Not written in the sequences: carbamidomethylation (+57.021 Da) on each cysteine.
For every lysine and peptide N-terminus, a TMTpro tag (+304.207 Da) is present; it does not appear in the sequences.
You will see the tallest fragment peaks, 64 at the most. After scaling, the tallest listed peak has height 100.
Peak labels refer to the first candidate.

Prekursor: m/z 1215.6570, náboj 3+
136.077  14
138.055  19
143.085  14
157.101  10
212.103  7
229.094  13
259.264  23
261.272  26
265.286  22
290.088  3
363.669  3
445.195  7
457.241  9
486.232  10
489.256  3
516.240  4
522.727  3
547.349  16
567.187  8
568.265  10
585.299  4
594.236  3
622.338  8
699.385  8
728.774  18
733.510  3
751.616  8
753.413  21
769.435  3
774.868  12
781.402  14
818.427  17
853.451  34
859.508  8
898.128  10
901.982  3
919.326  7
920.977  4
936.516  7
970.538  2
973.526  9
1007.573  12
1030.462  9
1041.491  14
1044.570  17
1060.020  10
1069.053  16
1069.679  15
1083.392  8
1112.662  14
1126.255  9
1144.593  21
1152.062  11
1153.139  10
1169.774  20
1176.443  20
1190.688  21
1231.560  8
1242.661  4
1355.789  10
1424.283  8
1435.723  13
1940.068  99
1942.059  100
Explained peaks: 1044.570: y6 | 1242.661: y8 | 1355.789: y9 | 1940.068: y14 | 970.538: y14^2 | 1190.688: b8 | 136.077: immonium Y
Likeliest peptide: NVPEIAVYPAFEAPPQYVLPTYEMAVK [uncertain, 60%]
Neutral mass: 3643.949 Da

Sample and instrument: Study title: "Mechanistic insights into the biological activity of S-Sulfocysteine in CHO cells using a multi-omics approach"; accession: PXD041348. The sample comes from Cricetulus griseus. Experimental condition: run type: fraction series; strain: CHO-K1 GS; material: cells; extract: tryptic peptides, high pH reversed-phase fraction; fraction: fraction 3. Digested with trypsin. Mass spectrometer used: timsTOF Pro.